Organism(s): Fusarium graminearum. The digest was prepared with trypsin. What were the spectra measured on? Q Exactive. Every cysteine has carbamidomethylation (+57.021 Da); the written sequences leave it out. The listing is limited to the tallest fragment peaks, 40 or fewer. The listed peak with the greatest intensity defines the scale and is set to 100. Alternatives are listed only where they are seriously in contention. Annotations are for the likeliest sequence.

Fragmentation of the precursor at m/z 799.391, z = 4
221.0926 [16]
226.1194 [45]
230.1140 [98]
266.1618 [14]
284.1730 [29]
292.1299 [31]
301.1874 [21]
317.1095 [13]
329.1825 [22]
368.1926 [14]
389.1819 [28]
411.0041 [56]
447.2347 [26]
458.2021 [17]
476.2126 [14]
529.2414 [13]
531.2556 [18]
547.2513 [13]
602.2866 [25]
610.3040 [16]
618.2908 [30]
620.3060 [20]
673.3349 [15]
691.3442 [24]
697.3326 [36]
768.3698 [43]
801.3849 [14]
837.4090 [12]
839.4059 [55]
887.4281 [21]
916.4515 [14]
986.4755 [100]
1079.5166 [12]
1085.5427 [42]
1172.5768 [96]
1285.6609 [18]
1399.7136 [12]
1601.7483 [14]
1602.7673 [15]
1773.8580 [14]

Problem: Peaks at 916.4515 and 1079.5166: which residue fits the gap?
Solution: The step is 163.0651; tyrosine (Y) has residue mass 163.0633 and matches it.

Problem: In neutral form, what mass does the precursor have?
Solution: Taking the proton mass 1.00728 off the m/z and then multiplying by 4 gives 3193.535 Da.

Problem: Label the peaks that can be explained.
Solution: 221.0926 (int GY) | 226.1194 (int PQ) | 230.1140 (b(3)+) | 266.1618 (y(2)-H2O+) | 284.1730 (y(2)+) | 292.1299 (int QY) | 301.1874 (a(4)+) | 317.1095 (int SDN) | 329.1825 (b(4)+) | 368.1926 (b(5)-H2O+) | 389.1819 (int PQY) | 447.2347 (y(3)+) | 476.2126 (int PQYS) | 531.2556 (b(6)-H2O+) | 547.2513 (int PQYSA) | 610.3040 (y(4)+) | 618.2908 (int PQYSAA) | 620.3060 (b(7)+) | 673.3349 (b(8)-H2O+) | 691.3442 (b(8)+) | 697.3326 (y(5)+) | 768.3698 (y(6)+) | 801.3849 (y(14)++) | 839.4059 (y(7)+) | 887.4281 (y(16)++) | 916.4515 (b(10)+) | 986.4755 (y(8)+) | 1079.5166 (b(11)+) | 1085.5427 (y(9)+) | 1172.5768 (y(10)+) | 1285.6609 (y(11)+) | 1399.7136 (y(12)+) | 1773.8580 (y(16)+)

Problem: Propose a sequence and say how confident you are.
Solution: SAAVGYAAPQYSAAITASDNLSVFAASYYHK (confidence 99%)

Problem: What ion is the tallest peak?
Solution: m/z 986.4755 = y(8)+; the last 8 residues (FAASYYHK), charge 1+.

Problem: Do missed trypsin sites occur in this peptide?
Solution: None present.

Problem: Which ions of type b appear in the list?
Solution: b3, b4, b7, b8, b10 and b11.

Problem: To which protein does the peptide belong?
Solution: Uncharacterized protein (MDCFG202_LOCUS126913, A0A2H3GLY6, Gibberella zeae), residues 235 to 265 (other genes whose proteins hold it: 2).